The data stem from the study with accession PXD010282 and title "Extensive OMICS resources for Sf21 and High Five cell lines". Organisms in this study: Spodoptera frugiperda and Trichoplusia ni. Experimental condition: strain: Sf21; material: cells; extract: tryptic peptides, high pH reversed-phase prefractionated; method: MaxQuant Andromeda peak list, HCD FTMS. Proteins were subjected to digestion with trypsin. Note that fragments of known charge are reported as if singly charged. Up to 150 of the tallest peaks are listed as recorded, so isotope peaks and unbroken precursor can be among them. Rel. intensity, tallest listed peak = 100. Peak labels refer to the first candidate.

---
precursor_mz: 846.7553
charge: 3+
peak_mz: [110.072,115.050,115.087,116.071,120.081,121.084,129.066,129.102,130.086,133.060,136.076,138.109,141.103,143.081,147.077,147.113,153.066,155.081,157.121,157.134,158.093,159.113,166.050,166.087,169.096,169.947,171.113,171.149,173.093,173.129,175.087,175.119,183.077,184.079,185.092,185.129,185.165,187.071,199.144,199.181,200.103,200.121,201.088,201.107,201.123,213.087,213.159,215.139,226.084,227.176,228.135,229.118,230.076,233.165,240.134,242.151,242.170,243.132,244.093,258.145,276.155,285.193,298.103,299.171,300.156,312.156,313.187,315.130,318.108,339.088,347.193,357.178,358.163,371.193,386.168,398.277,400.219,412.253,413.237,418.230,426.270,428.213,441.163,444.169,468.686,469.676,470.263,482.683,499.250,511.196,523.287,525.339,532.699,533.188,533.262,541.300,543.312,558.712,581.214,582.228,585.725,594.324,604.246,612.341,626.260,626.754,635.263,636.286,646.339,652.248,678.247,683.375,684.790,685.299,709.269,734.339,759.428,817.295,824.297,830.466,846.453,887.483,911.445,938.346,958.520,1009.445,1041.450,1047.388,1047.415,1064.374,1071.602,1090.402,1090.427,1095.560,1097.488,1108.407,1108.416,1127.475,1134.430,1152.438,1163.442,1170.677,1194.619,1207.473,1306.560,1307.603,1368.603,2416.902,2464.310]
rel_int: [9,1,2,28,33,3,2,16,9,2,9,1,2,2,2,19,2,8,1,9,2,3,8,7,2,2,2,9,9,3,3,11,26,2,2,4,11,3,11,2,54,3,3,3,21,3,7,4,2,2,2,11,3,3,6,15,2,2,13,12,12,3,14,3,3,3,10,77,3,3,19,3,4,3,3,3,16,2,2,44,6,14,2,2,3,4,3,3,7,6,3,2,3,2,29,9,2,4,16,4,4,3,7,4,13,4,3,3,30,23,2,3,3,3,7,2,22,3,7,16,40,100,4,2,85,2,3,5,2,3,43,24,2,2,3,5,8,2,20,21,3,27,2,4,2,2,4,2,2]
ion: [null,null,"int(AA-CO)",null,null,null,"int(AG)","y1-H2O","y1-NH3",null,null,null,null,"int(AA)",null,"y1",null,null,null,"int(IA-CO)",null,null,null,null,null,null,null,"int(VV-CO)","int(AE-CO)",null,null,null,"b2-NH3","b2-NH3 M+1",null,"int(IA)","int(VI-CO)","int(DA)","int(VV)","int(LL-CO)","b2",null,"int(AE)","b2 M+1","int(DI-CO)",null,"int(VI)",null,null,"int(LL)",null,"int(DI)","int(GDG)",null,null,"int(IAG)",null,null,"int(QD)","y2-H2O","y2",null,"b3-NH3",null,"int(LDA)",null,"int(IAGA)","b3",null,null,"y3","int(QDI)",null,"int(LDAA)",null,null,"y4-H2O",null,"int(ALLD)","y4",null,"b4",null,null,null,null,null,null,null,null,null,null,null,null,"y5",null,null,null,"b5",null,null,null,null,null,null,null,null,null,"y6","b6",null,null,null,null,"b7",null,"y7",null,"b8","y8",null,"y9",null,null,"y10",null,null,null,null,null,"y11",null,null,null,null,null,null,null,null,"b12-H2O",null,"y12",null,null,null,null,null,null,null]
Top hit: AQDIEAGDGTTSVVVIAGALLDAAEK and an aluminium ion in place of three protons (+23.958 Da), position not fixed by the fragments (0.90)
Neutral mass: 2537.244 Da